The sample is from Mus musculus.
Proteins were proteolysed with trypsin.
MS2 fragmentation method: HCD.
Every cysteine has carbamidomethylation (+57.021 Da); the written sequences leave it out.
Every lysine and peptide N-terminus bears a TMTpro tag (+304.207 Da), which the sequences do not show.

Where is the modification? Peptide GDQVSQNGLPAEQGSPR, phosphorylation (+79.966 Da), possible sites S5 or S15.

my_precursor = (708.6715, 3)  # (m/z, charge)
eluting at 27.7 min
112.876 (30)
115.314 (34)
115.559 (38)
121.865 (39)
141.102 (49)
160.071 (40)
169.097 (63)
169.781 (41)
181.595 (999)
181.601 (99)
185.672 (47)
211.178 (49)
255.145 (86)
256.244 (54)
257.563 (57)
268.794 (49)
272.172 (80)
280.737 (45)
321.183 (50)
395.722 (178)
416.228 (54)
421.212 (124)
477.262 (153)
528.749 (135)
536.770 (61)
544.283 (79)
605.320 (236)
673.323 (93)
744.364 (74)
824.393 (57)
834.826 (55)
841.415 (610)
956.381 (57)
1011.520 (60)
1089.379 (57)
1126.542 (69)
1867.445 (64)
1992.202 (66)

GDQVS[Phospho]QNGLPAEQGSPR, modified at S5. S5 fits y8 2+ at 421.212, y6 at 673.323 and y8 at 841.415; the alternative, S15, fails to.

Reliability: near certain, 99%
Assigned peaks: 272.172 -> y2 | 416.228 -> y4 | 544.283 -> y5 | 673.323 -> y6 | 744.364 -> y7 | 841.415 -> y8 | 421.212 -> y8 2+ | 1011.520 -> y10 | 477.262 -> b2 | 605.320 -> b3 | 255.145 -> y2-NH3 | 141.102 -> PA-CO internal | 169.097 -> PA internal